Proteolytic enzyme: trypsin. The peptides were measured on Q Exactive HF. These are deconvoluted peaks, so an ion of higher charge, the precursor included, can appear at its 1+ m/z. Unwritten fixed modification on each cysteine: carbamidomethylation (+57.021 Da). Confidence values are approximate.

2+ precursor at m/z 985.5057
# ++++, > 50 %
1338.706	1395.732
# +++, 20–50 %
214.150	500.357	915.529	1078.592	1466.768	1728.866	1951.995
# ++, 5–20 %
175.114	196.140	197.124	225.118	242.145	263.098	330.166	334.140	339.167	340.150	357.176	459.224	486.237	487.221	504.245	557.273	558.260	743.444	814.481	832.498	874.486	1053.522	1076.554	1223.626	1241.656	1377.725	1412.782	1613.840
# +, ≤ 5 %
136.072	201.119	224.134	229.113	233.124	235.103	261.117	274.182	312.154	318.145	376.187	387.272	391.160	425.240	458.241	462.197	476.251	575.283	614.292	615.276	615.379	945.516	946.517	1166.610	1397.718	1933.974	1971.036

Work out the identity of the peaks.
y3 +LVR 387.272
y4 +L 500.357
y5 +D 615.379
y7 +GA 743.444
y8 +A 814.481
y9 +T 915.529
y10 +Y 1078.592
y11 +Y 1241.656
y12 +P 1338.706
y13 +G 1395.732
y14 +A 1466.768
y15 +F 1613.840
y16 +D 1728.866
b3 +QID 357.176
b4 +F 504.245
b5 +A 575.283
y13-18 1377.725
b3-18 339.167
b3-17 340.150
b4-18 486.237
b4-17 487.221
b5-18 557.273
b5-17 558.260
b6-18 614.292
b6-17 615.276
a4 476.251
int(GPY) 318.145
int(DFA) 334.140
int(IDF) 376.187
int(DFAG) 391.160

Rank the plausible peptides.
- QIDFAGPYYTAGADLLVR [99%]

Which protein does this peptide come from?
ABC transporter glutamine-binding protein GlnH (glnH3, A0ABY3Z228), residues 143 to 160.

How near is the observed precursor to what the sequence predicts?
Calculated m/z: 985.5045; error: +1.2 ppm.

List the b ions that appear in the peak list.
b3, b4 and b5.